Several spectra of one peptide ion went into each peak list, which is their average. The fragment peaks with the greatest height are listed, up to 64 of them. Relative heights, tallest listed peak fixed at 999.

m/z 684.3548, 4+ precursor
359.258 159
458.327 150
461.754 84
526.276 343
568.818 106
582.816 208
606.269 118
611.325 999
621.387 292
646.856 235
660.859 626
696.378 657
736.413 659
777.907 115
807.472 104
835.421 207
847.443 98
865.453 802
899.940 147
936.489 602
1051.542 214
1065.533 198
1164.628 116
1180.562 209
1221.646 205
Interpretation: KPAHLFLDELGVAYDEAEDYVVIK
ID confidence: 99%
Source protein: Thiamine thiazole synthase 1, chloroplastic (THI1-1, Q41738)
Stretches of unproven order: K1-L7, V22-K24
Labelled peaks: {"y3": 359.258, "y4": 458.327, "b8++": 461.754, "b9++": 526.276, "b10++": 582.816, "b11++": 611.325, "y5": 621.387, "b12++": 660.859, "b13++": 696.378, "y6": 736.413, "b14++": 777.907, "b7": 807.472, "b15++": 835.421, "y7-H2O": 847.443, "y7": 865.453, "b16++": 899.940, "y8": 936.489, "b9": 1051.542, "y9": 1065.533, "b10": 1164.628, "y10": 1180.562, "b11": 1221.646}

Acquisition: The biological material was derived from Zea mays. These are CID spectra.